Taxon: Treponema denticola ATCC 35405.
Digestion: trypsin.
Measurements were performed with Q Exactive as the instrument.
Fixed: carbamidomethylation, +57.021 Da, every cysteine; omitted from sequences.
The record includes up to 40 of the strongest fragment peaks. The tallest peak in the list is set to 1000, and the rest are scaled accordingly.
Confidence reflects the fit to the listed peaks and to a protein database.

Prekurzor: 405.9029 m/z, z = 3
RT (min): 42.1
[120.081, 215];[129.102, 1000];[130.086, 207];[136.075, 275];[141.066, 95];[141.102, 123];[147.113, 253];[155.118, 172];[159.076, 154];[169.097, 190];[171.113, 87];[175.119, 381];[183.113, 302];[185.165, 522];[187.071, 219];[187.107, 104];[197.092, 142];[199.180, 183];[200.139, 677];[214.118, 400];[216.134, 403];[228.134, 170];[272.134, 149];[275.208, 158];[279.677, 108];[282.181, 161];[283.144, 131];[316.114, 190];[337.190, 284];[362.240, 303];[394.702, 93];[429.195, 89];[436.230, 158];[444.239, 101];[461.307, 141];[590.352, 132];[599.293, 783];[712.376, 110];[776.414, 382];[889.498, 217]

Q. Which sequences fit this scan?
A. VNILGEEVSKK
Confidence in the match: high
Other candidates: -

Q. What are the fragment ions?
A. y1-H2O (129.102) | y1-NH3 (130.086) | y1 (147.113) | b2-NH3 (197.092) | b2 (214.118) | y2 (275.208) | GEE internal (316.114) | y3 (362.240) | LGEE internal (429.195) | y4 (461.307) | y5 (590.352) | y7 (776.414) | y8 (889.498)